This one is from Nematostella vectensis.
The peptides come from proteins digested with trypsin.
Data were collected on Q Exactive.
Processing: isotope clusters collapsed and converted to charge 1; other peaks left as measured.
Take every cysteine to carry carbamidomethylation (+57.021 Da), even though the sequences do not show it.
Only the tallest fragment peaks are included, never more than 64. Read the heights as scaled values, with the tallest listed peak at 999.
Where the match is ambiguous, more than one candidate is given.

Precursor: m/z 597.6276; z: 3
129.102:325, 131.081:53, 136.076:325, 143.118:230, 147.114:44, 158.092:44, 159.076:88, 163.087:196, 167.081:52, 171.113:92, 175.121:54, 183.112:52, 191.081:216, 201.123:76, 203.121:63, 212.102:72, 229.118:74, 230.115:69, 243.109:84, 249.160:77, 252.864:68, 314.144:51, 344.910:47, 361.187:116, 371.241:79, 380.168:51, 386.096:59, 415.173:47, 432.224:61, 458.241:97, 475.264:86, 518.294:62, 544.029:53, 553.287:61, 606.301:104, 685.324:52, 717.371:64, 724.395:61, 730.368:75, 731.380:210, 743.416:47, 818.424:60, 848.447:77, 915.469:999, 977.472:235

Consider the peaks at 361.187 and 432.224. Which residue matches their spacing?
The two peaks differ by 71.037; this matches alanine (A), residue mass 71.037.

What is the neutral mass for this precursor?
Neutral mass = 3 × (m/z − 1.00728) = 1789.861 Da.

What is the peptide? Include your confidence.
[Carbamyl]-FLGAAGNAMPTSCVPVR (fairly high, 90%)

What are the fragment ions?
y1-NH3 158.092 | a1 163.087 | y1 175.121 | b1 191.081 | internal-AGN 243.109 | internal-AAGN 314.144 | b3 361.187 | y3 371.241 | b4 432.224 | y8++ 458.241 | y6 717.371 | y7 818.424 | y8 915.469

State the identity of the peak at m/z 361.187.
At m/z 361.187 the ion is b3, which denotes the first 3 residues (FLG), charge 1+.

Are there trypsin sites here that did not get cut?
Missed cleavages: none.